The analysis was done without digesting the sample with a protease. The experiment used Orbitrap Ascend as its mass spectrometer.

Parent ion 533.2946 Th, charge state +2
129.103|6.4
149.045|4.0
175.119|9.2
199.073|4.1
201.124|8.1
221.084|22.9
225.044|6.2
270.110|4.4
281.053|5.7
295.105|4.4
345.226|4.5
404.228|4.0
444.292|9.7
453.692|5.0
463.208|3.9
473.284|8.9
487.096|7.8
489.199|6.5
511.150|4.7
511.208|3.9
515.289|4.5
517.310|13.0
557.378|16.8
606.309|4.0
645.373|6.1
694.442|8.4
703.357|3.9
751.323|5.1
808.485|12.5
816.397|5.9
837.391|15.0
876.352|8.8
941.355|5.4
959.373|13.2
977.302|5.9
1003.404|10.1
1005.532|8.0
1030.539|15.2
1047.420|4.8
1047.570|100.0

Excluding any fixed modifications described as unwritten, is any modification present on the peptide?
No reportable modification.

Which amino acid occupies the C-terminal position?
Arginine (R).

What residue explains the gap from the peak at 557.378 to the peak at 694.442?
The separation is 137.064, consistent with histidine (H) at residue mass 137.059.

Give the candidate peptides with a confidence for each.
EQNHLVVAR
Probability correct: 99%
Could also be: none

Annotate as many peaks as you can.
557.38 y(5), 808.49 y(7), 444.29 y(4), 175.12 y(1), 694.44 y(6), 345.23 y(3), 703.36 b(6)-H2O

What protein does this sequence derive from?
Histone-binding protein RBBP7 (RBBP7, Q16576), residues 74 to 82.

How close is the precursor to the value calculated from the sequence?
Against the calculated m/z of 533.2936, the error is +1.8 ppm.

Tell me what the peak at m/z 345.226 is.
m/z: 345.226 | Ion: y(3) | Description: the last 3 residues (VAR), charge 1+

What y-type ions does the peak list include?
y1, y3, y4, y5, y6 and y7.